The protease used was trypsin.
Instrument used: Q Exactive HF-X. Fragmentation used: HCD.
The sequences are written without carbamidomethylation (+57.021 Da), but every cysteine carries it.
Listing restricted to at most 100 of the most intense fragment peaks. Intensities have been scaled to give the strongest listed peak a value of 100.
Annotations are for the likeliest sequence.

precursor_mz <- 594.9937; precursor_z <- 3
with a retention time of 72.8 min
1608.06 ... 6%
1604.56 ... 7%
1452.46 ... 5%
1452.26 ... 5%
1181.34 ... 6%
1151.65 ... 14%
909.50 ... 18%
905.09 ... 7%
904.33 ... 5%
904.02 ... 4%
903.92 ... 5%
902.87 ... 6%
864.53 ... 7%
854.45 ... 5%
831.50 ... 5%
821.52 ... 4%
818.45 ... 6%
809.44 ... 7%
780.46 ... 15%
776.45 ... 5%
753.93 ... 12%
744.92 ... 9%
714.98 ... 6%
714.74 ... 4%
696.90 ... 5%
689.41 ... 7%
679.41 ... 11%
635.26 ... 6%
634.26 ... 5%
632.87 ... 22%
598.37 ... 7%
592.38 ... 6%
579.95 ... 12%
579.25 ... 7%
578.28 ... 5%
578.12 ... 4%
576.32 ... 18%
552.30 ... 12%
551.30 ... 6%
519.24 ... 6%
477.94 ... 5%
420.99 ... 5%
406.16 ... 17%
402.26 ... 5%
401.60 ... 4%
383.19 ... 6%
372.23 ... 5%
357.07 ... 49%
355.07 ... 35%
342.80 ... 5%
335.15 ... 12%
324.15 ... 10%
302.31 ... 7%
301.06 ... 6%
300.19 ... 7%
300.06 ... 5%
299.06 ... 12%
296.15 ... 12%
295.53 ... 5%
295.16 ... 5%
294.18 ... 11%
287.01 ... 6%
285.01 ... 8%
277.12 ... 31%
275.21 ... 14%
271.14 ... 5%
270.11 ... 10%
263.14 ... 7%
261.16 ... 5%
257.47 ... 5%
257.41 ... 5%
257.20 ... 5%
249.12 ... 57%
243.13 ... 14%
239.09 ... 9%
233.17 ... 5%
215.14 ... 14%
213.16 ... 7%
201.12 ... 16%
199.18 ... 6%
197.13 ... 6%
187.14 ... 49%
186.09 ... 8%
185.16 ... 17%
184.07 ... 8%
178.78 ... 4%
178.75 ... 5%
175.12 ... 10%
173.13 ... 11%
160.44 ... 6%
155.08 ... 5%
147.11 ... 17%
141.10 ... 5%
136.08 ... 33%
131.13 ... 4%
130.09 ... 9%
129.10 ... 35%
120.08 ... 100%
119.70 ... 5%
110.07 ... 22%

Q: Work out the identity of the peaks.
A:
120.08 → Imm-F
249.12 → a2
129.10 → y1-H2O
277.12 → b2
632.87 → y10 2+
576.32 → y9 2+
909.50 → y8
406.16 → b3
147.11 → y1
780.46 → y7
275.21 → y2
1151.65 → y9
753.93 → y12 2+
679.41 → y6
130.09 → y1-NH3
744.92 → y12-H2O 2+
689.41 → y11 2+
809.44 → y13-H2O 2+
818.45 → y13 2+
519.24 → b4
592.38 → y5
257.20 → y2-H2O

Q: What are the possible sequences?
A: FEEIIK[GG]ETSGFIKK (confidence 0.99)

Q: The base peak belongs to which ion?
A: You are looking at Imm-F at m/z 120.08, which corresponds to the immonium ion of phenylalanine.

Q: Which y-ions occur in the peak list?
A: y1, y2, y5, y6, y7, y8, y9, y10, y11, y12 and y13.

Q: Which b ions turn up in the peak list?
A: b2, b3 and b4.

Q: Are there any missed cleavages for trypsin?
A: n = 1; after K13.